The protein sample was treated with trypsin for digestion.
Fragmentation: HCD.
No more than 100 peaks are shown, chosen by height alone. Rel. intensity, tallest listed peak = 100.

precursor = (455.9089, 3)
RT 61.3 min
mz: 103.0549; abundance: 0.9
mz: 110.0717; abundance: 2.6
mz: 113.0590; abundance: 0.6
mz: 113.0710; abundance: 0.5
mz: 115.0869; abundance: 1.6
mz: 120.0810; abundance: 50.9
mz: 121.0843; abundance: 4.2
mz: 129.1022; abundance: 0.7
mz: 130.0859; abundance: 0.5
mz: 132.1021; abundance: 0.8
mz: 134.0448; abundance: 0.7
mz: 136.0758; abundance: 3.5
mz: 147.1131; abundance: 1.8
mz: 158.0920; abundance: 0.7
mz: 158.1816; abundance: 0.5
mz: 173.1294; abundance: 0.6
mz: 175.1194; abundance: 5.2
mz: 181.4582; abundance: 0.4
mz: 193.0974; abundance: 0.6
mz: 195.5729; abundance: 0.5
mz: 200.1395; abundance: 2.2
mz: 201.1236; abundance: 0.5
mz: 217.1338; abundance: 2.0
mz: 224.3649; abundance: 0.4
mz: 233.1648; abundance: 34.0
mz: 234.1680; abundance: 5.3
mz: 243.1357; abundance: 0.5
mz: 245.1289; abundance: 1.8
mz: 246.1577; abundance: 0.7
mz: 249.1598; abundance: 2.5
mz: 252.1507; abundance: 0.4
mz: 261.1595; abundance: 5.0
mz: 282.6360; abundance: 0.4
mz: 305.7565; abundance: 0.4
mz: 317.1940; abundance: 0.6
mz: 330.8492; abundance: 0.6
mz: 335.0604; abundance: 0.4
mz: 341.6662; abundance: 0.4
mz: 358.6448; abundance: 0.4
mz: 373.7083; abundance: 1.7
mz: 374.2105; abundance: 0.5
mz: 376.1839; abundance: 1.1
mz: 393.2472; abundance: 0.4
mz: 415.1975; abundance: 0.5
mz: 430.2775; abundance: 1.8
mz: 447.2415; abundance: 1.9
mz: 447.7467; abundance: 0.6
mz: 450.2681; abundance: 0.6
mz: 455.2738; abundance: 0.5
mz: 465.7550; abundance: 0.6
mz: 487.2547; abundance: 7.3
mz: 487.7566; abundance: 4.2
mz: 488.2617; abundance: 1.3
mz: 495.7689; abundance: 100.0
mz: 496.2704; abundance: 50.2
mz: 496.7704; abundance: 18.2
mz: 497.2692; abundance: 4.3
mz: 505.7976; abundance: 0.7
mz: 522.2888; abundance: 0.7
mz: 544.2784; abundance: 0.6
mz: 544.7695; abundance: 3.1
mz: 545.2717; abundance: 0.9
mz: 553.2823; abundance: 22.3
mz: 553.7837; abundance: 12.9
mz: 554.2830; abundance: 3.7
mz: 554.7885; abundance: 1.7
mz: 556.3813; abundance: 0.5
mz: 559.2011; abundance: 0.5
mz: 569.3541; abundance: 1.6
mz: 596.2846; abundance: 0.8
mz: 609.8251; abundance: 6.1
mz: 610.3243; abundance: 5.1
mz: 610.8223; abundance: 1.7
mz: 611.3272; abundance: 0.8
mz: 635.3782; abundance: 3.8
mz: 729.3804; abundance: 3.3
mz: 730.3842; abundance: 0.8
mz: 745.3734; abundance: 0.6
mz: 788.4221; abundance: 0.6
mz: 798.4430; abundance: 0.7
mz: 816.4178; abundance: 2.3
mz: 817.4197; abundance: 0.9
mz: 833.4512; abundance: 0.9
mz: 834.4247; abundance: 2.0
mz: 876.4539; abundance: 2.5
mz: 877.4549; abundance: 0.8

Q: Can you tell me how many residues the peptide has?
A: A total of 11 residues.

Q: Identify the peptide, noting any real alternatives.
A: FIDPFC[Carbamidomethyl]RIAAR
Estimated confidence: confident

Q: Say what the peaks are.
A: 495.7689 y(8)(2+) | 120.0810 imm F | 496.2704 y(8)(2+) M+1 | 233.1648 a(2) | 553.2823 y(9)(2+) | 496.7704 y(8)(2+) M+2 | 553.7837 y(9)(2+) M+1 | 487.2547 y(8)-17(2+) | 609.8251 y(10)(2+) | 234.1680 a(2) M+1 | 175.1194 y(1) | 610.3243 y(10)(2+) M+1 | 261.1595 b(2) | 497.2692 y(8)(2+) M+3 | 487.7566 y(8)-17(2+) M+1 | 121.0843 imm F M+1 | 554.2830 y(9)(2+) M+2 | 729.3804 y(6)-17 | 544.7695 y(9)-17(2+) | 876.4539 y(7)-17 | 217.1338 int. PF-28 | 447.2415 y(7)(2+) | 245.1289 int. PF | 430.2775 y(4) | 610.8223 y(10)(2+) M+2 | 373.7083 y(6)(2+) | 554.7885 y(9)(2+) M+3 | 569.3541 y(5)-17 | 488.2617 y(8)-17(2+) M+2 | 376.1839 b(3) | 545.2717 y(9)-17(2+) M+1 | 730.3842 y(6)-17 M+1 | 611.3272 y(10)(2+) M+3 | 877.4549 y(7)-17 M+1 | 158.0920 y(1)-17 | 246.1577 y(2) | 544.2784 y(9)-18(2+) | 330.8492 y(8)(3+) | 317.1940 y(3) | 447.7467 y(7)(2+) M+1 | 374.2105 y(6)(2+) M+1